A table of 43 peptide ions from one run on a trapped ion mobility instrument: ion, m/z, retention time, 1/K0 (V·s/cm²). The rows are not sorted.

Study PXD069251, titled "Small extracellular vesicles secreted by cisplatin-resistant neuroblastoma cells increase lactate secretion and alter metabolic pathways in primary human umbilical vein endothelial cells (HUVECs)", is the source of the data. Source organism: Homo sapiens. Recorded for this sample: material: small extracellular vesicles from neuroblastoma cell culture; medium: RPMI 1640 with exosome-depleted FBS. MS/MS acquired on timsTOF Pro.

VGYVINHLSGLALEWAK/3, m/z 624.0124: 45.8 min, 1/K0 0.905
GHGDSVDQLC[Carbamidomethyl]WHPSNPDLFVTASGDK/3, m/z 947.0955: 36.2 min, 1/K0 0.991
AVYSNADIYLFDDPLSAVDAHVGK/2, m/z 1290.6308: 49.9 min, 1/K0 1.358
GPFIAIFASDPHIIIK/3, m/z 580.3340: 48.7 min, 1/K0 0.871
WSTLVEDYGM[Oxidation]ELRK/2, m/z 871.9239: 32.8 min, 1/K0 1.126
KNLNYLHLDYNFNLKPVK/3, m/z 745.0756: 34.0 min, 1/K0 0.973
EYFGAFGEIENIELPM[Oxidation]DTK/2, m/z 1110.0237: 49.8 min, 1/K0 1.221
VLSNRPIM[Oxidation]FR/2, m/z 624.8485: 18.9 min, 1/K0 0.956
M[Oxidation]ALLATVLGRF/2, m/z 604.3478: 51.5 min, 1/K0 0.926
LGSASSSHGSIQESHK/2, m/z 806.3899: 8.1 min, 1/K0 1.092
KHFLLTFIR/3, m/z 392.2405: 29.4 min, 1/K0 0.755
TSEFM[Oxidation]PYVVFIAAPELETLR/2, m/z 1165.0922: 58.7 min, 1/K0 1.208
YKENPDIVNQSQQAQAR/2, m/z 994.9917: 14.4 min, 1/K0 1.123
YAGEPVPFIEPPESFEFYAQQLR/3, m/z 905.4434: 56.3 min, 1/K0 1.053
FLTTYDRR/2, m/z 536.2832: 14.5 min, 1/K0 0.879
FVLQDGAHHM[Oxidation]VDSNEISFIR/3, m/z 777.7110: 32.5 min, 1/K0 0.969
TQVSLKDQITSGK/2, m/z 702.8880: 16.8 min, 1/K0 1.009
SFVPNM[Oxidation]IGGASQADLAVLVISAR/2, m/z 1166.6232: 51.8 min, 1/K0 1.300
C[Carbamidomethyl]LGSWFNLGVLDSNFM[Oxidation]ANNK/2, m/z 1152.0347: 55.1 min, 1/K0 1.227
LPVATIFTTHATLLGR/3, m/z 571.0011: 43.3 min, 1/K0 0.906
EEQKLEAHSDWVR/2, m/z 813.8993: 15.5 min, 1/K0 1.030
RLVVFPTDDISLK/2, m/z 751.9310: 37.7 min, 1/K0 1.020
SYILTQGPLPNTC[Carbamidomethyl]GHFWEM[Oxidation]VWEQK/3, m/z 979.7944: 47.9 min, 1/K0 1.022
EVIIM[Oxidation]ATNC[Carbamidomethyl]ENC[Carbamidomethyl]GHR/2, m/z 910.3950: 15.3 min, 1/K0 1.115
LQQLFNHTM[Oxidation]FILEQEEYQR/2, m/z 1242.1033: 38.8 min, 1/K0 1.271
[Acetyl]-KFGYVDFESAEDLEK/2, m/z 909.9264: 39.8 min, 1/K0 1.118
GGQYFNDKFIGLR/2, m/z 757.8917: 31.7 min, 1/K0 1.044
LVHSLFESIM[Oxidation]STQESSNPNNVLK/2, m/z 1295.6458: 37.1 min, 1/K0 1.301
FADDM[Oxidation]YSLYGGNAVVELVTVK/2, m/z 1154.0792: 50.4 min, 1/K0 1.241
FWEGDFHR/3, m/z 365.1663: 22.5 min, 1/K0 0.706
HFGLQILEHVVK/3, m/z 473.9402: 35.2 min, 1/K0 0.799
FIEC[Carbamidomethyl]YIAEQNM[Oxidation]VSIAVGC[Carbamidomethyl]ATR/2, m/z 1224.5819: 49.7 min, 1/K0 1.265
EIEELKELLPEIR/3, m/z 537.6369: 44.2 min, 1/K0 0.785
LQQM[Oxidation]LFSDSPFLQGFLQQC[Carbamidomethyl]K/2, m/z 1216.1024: 54.2 min, 1/K0 1.273
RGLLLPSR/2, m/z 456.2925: 17.9 min, 1/K0 0.811
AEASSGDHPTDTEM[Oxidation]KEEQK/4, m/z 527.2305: 8.1 min, 1/K0 0.815
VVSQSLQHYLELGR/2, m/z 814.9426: 33.7 min, 1/K0 1.113
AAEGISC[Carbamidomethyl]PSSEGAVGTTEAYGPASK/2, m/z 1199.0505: 24.6 min, 1/K0 1.216
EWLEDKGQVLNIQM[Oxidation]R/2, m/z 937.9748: 31.4 min, 1/K0 1.129
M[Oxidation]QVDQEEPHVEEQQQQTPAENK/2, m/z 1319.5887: 14.4 min, 1/K0 1.219
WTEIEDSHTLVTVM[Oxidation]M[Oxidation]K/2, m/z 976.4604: 28.0 min, 1/K0 1.176
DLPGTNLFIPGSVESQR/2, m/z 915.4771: 41.9 min, 1/K0 1.123
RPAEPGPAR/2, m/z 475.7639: 9.0 min, 1/K0 0.805